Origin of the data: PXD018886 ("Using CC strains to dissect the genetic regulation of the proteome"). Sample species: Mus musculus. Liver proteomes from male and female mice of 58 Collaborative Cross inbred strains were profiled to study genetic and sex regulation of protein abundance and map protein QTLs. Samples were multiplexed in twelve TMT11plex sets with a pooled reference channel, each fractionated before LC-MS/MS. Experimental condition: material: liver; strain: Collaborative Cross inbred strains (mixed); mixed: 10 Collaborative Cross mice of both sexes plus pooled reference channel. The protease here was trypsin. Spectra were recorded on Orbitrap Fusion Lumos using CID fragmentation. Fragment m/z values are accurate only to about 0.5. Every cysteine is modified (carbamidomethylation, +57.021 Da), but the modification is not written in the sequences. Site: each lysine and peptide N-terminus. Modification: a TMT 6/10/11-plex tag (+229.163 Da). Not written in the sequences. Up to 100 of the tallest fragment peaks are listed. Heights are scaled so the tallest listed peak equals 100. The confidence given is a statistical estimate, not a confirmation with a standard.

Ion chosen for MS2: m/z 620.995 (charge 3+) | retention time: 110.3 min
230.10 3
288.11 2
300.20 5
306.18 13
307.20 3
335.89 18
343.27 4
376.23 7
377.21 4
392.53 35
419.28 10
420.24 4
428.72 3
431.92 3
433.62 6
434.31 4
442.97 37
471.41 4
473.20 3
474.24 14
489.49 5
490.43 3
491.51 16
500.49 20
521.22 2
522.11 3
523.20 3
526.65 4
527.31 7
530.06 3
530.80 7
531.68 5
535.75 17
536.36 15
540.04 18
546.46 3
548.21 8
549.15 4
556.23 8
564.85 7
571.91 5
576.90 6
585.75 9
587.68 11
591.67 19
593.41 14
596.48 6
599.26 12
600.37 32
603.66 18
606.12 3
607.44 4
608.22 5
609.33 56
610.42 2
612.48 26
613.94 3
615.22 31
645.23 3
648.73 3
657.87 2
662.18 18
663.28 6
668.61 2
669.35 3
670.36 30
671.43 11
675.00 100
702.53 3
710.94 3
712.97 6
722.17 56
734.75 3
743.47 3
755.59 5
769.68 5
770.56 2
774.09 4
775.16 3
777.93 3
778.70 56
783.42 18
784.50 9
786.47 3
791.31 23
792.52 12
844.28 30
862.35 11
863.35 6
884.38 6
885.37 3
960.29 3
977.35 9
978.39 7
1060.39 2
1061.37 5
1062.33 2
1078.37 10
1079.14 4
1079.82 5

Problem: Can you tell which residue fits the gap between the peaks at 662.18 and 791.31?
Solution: That is a gap of 129.13, so it matches glutamate (E) (residue mass 129.04).

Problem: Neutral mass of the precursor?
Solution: Take the m/z, subtract 1.00728, multiply what remains by 3, and you get 1859.963 Da.

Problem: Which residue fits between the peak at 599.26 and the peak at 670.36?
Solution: A difference of 71.10 is observed; it matches alanine (A), residue mass 71.04.

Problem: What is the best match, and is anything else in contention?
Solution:
#1 LQQALTDAENEIMR	99%

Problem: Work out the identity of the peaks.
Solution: 288.11 = y2-H2O, 306.18 = y2, 335.89 = b4^2, 343.27 = b1, 419.28 = y3, 420.24 = y3 isotope, 442.97 = b6^2, 491.51 = b7-H2O^2, 500.49 = b7^2, 535.75 = b8^2, 540.04 = y9^2, 548.21 = y4, 549.15 = y4 isotope, 599.26 = b3, 600.37 = b9^2, 615.22 = prec-H2O^3, 645.23 = y5-NH3, 662.18 = y5, 663.28 = y5 isotope, 670.36 = b4, 671.43 = b4 isotope, 722.17 = b11^2, 778.70 = b12^2, 783.42 = b5, 784.50 = b5 isotope, 791.31 = y6, 844.28 = b13^2 or y7-H2O, 862.35 = y7, 863.35 = y7 isotope, 977.35 = y8, 978.39 = y8 isotope, 1078.37 = y9

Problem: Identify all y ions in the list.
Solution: y2, y3, y4, y5, y6, y7, y8 and y9.

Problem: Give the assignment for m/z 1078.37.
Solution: mz=1078.37; ion=y9; description=the last 9 residues (TDAENEIMR), charge 1+

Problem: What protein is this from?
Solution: Thyroid hormone receptor interactor 11 (Trip11, B2RY51), residues 390 to 403.

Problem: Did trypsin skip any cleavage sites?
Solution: Count: 0.